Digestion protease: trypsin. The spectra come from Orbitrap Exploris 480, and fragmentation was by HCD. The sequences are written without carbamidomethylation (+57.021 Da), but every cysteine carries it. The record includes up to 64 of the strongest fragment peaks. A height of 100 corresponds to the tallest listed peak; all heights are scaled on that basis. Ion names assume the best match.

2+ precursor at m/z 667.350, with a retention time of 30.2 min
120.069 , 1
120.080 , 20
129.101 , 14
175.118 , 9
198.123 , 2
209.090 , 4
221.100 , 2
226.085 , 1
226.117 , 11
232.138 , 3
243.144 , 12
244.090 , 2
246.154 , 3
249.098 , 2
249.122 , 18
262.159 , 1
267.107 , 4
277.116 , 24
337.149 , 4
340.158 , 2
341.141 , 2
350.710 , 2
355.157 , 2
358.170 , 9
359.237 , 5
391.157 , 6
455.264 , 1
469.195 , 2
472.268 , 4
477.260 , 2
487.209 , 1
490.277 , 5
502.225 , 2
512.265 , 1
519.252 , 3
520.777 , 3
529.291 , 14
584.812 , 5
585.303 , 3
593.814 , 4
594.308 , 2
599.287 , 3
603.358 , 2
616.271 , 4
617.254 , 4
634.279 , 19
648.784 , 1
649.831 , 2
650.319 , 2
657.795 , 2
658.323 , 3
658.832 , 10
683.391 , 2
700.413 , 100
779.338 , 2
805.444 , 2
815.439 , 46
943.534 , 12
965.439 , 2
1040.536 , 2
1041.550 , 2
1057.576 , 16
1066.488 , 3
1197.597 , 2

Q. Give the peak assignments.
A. 120.080 [immonium F] | 175.118 [y1] | 243.144 [internal NK] | 244.090 [internal EN] | 246.154 [y2] | 249.122 [a2] | 277.116 [b2] | 350.710 [y6 2+] | 358.170 [internal NKD] | 359.237 [y3] | 391.157 [b3] | 455.264 [internal PLML] | 472.268 [y8 2+] | 487.209 [internal ENKD] | 490.277 [y4] | 502.225 [b4-NH3] | 519.252 [b4] | 520.777 [y9-NH3 2+] | 529.291 [y9 2+] | 584.812 [y10-H2O 2+] | 585.303 [y10-NH3 2+] | 593.814 [y10 2+] | 603.358 [y5] | 616.271 [b5-H2O] | 617.254 [b5-NH3] | 634.279 [b5] | 658.832 [p-NH3 2+] | 683.391 [y6-NH3] | 700.413 [y6] | 815.439 [y7] | 943.534 [y8] | 1057.576 [y9]

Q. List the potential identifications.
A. FENKDPLMLAR
How sure: high, 99%

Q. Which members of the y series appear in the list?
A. y1, y2, y3, y4, y5, y6, y7, y8, y9 and y10.

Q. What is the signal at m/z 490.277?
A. The peak at m/z 490.277 is assigned to y4, which represents the last 4 residues (MLAR), charge 1+.

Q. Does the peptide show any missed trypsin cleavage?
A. The count is 1, after K4.

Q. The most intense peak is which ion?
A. m/z 700.413 is labelled y6, which refers to the last 6 residues (PLMLAR), charge 1+.